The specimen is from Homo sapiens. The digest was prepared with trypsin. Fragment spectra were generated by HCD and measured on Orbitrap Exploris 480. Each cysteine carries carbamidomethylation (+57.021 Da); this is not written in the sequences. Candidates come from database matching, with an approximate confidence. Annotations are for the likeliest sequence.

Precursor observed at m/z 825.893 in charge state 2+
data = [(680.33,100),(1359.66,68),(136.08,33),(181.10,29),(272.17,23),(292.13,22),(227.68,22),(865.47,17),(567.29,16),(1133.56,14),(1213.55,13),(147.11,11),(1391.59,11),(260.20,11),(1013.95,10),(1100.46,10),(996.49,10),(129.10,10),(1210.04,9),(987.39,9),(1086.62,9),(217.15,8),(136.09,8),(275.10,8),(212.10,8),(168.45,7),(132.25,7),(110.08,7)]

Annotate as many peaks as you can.
y1+ +K at 147.11, y2+ +L at 260.20, y7+ at 865.47, y9+ +HM at 1133.56, y9++ at 567.29, y11+ +PE at 1359.66, y11++ at 680.33, b2+ +YQ at 292.13, b11+ at 1391.59, y1-H2O+ at 129.10, b2-NH3+ at 275.10, Y immonium at 136.08

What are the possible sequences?
YQPEHMSFEELLK
Match probability: 0.99

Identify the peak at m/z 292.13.
m/z 292.13 is labelled b2+, which refers to the first 2 residues (YQ), charge 1+.

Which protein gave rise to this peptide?
Mitochondrial peptide methionine sulfoxide reductase (MSRA, Q9UJ68), residues 123 to 135.

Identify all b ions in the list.
b2 and b11.